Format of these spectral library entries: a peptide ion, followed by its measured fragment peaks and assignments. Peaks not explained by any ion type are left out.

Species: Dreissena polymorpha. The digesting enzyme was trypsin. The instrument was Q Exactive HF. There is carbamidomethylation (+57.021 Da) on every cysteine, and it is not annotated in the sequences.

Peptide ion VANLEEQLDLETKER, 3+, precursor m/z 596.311
143.118 72 a2
158.093 5 y1-NH3
171.113 63 b2
175.119 44 y1
186.087 39 internal-AN
200.139 55 internal-NL-CO
201.123 15 internal-LD-CO
215.139 18 internal-LE-CO
228.134 33 internal-NL
229.118 10 internal-LD
240.097 20 internal-EQ-H2O
241.081 17 internal-EE-H2O
242.149 3 internal-QL
243.134 26 internal-LE
258.107 14 internal-EQ
259.092 8 internal-EE
285.156 37 b3
299.169 12 internal-ANL
304.161 15 y2
322.671 4 y5-H2O^2
339.165 4 internal-NLE-H2O
357.178 24 internal-NLE
369.138 22 internal-EEQ-H2O
372.176 5 internal-LEE
387.151 13 internal-EEQ
388.218 9 y6^2
428.213 4 internal-ANLE
432.257 14 y3
445.732 10 y7^2
486.219 12 internal-NLEE
502.272 9 y8^2
533.305 47 y4
557.294 11 y9-H2O^2
557.791 19 y9-NH3^2
566.301 8 y9^2
621.820 20 y10-H2O^2
630.826 10 y10^2
631.324 12 y10^2 iso1
644.337 4 y5-H2O
662.347 48 y5
686.338 11 y11-H2O^2
695.342 17 y11^2
751.895 14 y12^2
775.431 61 y6
808.910 4 y13^2
844.426 8 y14^2
872.445 10 y7-H2O
873.436 11 y7-NH3
890.458 100 y7
985.531 4 y8-H2O
1003.541 68 y8
1113.599 7 y9-H2O
1114.578 13 y9-NH3
1131.598 33 y9
1242.634 7 y10-H2O
1243.638 8 y10-H2O iso1
1260.643 41 y10
1372.660 4 y11-NH3
1389.687 29 y11
Confidence in the match: very high

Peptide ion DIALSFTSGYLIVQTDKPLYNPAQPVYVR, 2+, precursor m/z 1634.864
229.117 10 b2
272.160 2 a3
274.186 2 y2
300.155 21 b3
334.176 2 internal-GYL
360.189 2 internal-PVY
413.241 10 b4
421.207 2 internal-SGYL
437.250 10 y3
482.262 5 b5-H2O
500.270 9 b5
616.348 5 y5-NH3
629.329 7 b6-H2O
633.373 63 y5
647.337 2 b6
730.377 5 b7-H2O
748.389 8 b7
761.433 13 y6
817.406 4 b8-H2O
874.425 11 b9-H2O
892.442 5 b9
912.494 5 y8-NH3
929.519 62 y8
1026.549 2 y9-NH3
1027.514 6 a10
1037.495 12 b10-H2O
1043.565 32 y9
1055.504 17 b10
1107.618 2 y19^2
1108.127 4 y19^2 iso1
1150.575 9 b11-H2O
1168.587 13 b11
1189.150 2 y20^2
1206.621 17 y10
1217.654 2 y21^2
1261.164 2 y22^2
1261.672 5 y22^2 iso1
1263.661 6 b12-H2O
1281.662 9 b12
1311.709 3 y23^2
1319.705 7 y11
1380.748 4 b13
1385.259 2 y24^2
1416.761 100 y12
1428.740 5 y25^2
1520.833 2 y27^2
1527.844 2 y13-NH3
1544.860 54 y13
1577.353 4 y28^2
1626.358 13 p-NH3^2
1659.883 18 y14
1743.920 2 y15-NH3
1760.936 29 y15
1870.975 5 y16-H2O
1871.975 12 y16-NH3
1889.001 35 y16
1971.050 4 y17-NH3
1988.070 47 y17
2101.150 23 y18
2214.238 13 y19
2340.196 7 b21
2434.331 6 y21
2435.330 10 y21 iso1
2521.313 5 y22
2622.407 5 y23
2636.364 5 b24
Confidence in the match: very high

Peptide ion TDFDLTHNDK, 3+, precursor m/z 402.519
84.081 24 K-NH3 immonium
86.097 39 L/I immonium
88.040 6 D immonium
110.071 20 H immonium
120.081 100 F immonium
129.102 26 y1-H2O
130.086 12 y1-NH3
147.113 17 y1
189.087 18 a2
201.123 13 internal-DL-CO
217.080 7 b2
229.117 2 internal-DL
235.107 51 internal-DF-CO
239.113 8 internal-TH
244.131 2 y2-H2O
252.108 7 internal-HN
257.124 2 y4^2
262.139 3 y2
263.102 21 internal-DF
307.648 2 y5^2
359.156 2 y3-NH3
364.190 3 y6^2
367.133 2 internal-HND
376.183 17 y3
378.128 9 internal-DFD
421.703 2 y7^2
467.224 2 internal-DLTH
468.183 5 internal-THND
495.230 2 y4-H2O
496.217 2 y4-NH3
513.240 18 y4
614.291 22 y5
727.370 8 y6
824.398 3 y7-H2O
842.402 12 y7
Confidence in the match: very high